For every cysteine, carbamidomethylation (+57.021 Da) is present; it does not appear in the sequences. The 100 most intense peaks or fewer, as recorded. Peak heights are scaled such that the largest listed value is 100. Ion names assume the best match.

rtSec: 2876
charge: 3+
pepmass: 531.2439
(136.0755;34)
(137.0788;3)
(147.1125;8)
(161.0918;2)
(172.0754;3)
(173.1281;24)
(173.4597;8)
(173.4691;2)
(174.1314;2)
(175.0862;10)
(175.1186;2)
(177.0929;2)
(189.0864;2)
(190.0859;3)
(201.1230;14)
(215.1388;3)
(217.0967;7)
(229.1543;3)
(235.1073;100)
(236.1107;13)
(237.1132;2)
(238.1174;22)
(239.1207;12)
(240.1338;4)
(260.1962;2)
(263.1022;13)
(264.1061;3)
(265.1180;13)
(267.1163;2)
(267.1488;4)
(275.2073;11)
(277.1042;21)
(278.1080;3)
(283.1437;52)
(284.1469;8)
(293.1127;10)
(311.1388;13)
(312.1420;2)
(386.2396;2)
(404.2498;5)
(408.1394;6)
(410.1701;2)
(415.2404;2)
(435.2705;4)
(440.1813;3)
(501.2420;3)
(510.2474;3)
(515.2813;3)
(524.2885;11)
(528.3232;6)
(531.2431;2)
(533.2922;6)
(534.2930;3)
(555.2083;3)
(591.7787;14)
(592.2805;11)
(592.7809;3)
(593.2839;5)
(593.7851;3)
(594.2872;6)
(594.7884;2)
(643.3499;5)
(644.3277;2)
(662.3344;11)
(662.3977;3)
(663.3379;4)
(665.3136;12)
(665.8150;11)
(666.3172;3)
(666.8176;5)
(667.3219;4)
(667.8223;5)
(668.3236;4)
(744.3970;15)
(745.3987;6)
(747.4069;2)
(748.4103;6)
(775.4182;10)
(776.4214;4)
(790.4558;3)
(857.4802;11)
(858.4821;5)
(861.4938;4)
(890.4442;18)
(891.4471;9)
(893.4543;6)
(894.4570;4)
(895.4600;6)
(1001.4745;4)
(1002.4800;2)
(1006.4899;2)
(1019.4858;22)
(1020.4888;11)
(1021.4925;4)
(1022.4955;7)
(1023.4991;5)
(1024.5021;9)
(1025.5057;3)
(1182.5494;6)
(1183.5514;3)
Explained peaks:
* 235.1073 = a2
* 283.1437 = int FY-CO
* 136.0755 = immonium Y
* 1019.4858 = y8
* 890.4442 = y7
* 591.7787 = y9²⁺
* 236.1107 = a2+i
* 265.1180 = int YE-CO
* 263.1022 = b2
* 311.1388 = int FY
* 665.3136 = y10²⁺
* 592.2805 = y9²⁺+i
* 275.2073 = y2
* 1020.4888 = y8+i
* 665.8150 = y10²⁺+i
* 662.3344 = y5
* 775.4182 = y6
* 293.1127 = int YE
* 891.4471 = y7+i
* 284.1469 = int FY-CO+i
* 147.1125 = y1
* 533.2922 = y4
* 1182.5494 = y9
* 408.1394 = int YED
* 593.2839 = y9²⁺+3i
* 404.2498 = y3
* 666.8176 = y10²⁺+3i
* 1001.4745 = y8-H2O
* 1021.4925 = y8+2i
* 776.4214 = y6+i
* 663.3379 = y5+i
* 267.1488 = y4²⁺
* 592.7809 = y9²⁺+2i
* 501.2420 = y8-H2O²⁺
* 510.2474 = y8²⁺
* 666.3172 = y10²⁺+2i
* 137.0788 = immonium Y+i
* 1183.5514 = y9+i
* 515.2813 = y4-H2O
* 264.1061 = b2+i
* 440.1813 = int FYE
* 555.2083 = int FYED
* 534.2930 = y4+i
* 410.1701 = b3
* 386.2396 = y3-H2O
* 312.1420 = int FY+i
* 237.1132 = a2+2i
* 644.3277 = y5-H2O
* 1002.4800 = y8-H2O+i
* 531.2431 = prec³⁺
Interpretation: DFFYEDLEEEKK
Confidence: very strong, 99%
PTMs: none | Chemical formula: C73H102N14O26 | Calculated mass: 1590.7090 Da | Error: +0.6 ppm | Intensity explained: 62% | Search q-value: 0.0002 | Precursor neutral mass: 1590.710 Da

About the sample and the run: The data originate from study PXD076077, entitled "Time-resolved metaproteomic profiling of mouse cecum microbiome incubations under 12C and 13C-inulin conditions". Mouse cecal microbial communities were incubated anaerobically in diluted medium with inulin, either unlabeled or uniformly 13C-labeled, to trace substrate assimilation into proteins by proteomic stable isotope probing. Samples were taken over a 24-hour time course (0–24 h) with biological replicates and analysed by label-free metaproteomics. Peptides were generated by digestion with trypsin. Which instrument and fragmentation? Orbitrap Fusion and HCD.